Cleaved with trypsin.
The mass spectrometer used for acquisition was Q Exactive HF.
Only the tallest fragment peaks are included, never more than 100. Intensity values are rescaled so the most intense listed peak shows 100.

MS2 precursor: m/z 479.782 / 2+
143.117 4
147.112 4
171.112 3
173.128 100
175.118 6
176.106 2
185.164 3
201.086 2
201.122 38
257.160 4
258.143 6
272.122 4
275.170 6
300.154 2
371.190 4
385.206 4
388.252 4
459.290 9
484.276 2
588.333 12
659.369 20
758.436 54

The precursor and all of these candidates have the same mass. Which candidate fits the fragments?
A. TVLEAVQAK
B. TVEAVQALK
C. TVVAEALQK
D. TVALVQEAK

C fits best. b and y ions matched in the spectrum: 3 for A, 4 for B, 8 for C and 3 for D.

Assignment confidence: confident
Fragment matches: 147.11 = y1, 275.17 = y2, 388.25 = y3, 459.29 = y4, 588.33 = y5, 659.37 = y6, 758.44 = y7, 201.12 = b2, 257.16 = y2-H2O, 258.14 = y2-NH3, 173.13 = a2, 143.12 = int(VA-CO), 171.11 = int(VA), 201.09 = int(AE), 272.12 = int(AEA), 300.15 = int(VAE), 371.19 = int(VAEA), 385.21 = int(AEAL)